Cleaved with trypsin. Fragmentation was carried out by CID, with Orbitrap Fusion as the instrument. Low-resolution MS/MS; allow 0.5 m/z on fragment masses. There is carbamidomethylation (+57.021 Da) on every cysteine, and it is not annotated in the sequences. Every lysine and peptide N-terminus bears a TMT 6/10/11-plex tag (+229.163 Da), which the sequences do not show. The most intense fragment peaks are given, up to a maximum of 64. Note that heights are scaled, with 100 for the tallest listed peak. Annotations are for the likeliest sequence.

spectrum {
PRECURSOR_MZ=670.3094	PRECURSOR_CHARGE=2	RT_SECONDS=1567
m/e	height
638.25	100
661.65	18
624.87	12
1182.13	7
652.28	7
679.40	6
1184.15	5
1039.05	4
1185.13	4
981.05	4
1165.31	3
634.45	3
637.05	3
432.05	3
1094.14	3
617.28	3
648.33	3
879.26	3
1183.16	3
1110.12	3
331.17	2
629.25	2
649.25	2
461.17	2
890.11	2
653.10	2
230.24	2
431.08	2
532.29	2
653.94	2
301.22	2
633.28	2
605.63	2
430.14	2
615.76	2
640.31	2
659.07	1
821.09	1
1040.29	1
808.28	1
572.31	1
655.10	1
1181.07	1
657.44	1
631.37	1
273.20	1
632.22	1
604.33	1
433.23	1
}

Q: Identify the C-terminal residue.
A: That is arginine (R).

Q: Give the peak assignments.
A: 879.26 -> y_7; 461.17 -> b_2; 981.05 -> b_6; 1094.14 -> b_7; 1165.31 -> b_8

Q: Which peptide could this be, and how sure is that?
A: ACAECCLAR
How sure: 99%
Also possible: -

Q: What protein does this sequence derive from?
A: Semaphorin-3G (SEMA3G, Q9NS98), residues 528 to 536 (not unique: other genes encoding it, 1).

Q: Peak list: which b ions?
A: b2, b6, b7 and b8.

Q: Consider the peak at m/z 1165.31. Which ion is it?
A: m/z 1165.31 is assigned as b_8, that is, the first 8 residues (ACAECCLA), charge 1+.